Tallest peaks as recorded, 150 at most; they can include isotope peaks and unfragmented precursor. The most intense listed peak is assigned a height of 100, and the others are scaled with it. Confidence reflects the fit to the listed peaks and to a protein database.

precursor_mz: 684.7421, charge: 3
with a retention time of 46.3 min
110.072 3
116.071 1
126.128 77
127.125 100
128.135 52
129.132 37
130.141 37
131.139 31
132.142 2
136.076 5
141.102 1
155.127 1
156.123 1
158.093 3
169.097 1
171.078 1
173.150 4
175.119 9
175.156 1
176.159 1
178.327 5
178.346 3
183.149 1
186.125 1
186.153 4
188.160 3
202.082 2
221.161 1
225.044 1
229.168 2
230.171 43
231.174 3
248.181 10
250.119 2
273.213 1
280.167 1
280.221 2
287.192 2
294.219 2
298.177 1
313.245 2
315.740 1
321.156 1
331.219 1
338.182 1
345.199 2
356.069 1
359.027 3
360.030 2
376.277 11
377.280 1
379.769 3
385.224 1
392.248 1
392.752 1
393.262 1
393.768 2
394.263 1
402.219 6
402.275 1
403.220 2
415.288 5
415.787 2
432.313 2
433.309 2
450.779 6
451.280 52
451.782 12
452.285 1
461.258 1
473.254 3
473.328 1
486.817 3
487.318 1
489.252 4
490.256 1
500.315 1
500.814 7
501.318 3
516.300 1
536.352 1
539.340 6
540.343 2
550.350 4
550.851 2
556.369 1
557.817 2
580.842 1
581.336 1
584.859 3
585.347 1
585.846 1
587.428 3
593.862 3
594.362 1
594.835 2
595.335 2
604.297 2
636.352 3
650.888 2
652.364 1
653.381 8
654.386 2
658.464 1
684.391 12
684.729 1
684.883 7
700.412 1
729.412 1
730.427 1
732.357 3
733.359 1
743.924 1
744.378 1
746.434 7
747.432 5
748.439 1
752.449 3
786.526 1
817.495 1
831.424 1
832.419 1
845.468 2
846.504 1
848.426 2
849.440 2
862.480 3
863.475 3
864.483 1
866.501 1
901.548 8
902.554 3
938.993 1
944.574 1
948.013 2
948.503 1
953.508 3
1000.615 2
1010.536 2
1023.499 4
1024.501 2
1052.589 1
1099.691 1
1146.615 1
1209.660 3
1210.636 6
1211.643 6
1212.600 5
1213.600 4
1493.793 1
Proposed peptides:
- [TMT6plex]-K[TMT6plex]AQDVVSNVNYK[TMT6plex], probability 99%
Molecular formula: C83[13C]12H157N20[15N]3O26; Calculated mass: 2051.1984 Da; Error: +3.0 ppm; Backbone bonds with an ion: 11 of 11; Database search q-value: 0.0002; From protein: Nebulin (NEB, P20929); Residues: 1151-1162; Observed mass: 2051.204 Da; Order taken from the database: none
Marked peaks: 376.277 y1, 539.340 y2, 653.381 y3, 752.449 y4, 866.501 y5, 953.508 y6, 1052.589 y7, 587.428 b1, 294.219 b1²⁺, 658.464 b2, 786.526 b3, 393.768 b3²⁺, 901.548 b4, 451.280 b4²⁺, 1000.615 b5, 500.814 b5²⁺, 1099.691 b6, 550.350 b6²⁺, 593.862 b7²⁺, 650.888 b8²⁺, 700.412 b9²⁺, 636.352 y3-NH3, 584.859 b7-H2O²⁺, 585.347 b7-NH3²⁺, 136.076 imm(Y), 230.171 intact tag, 126.128 reporter ion, 127.125 reporter ion, 128.135 reporter ion, 129.132 reporter ion, 130.141 reporter ion, 131.139 reporter ion, 132.142 reporter ion+i, 231.174 intact tag+i, 377.280 y1+i, 451.782 b4²⁺+i, 452.285 b4²⁺+2i, 501.318 b5²⁺+i, 540.343 y2+i, 550.851 b6²⁺+i, 585.846 b7-NH3²⁺+i, 594.362 b7²⁺+i, 654.386 y3+i, 902.554 b4+i
Further peaks fit a co-eluting peptide: [TMT6plex]-DAGMQLQGYR (2+), giving 175.119 y1, 338.182 y2, 473.254 b3, 604.297 b4, 732.357 b5, 1023.499 y9

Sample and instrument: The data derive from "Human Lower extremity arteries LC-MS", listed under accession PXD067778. Species sampled: Homo sapiens. Sample conditions: material: lower extremity artery. The protein sample was treated with trypsin for digestion. MS2 spectra: HCD, acquired on TripleTOF 5600.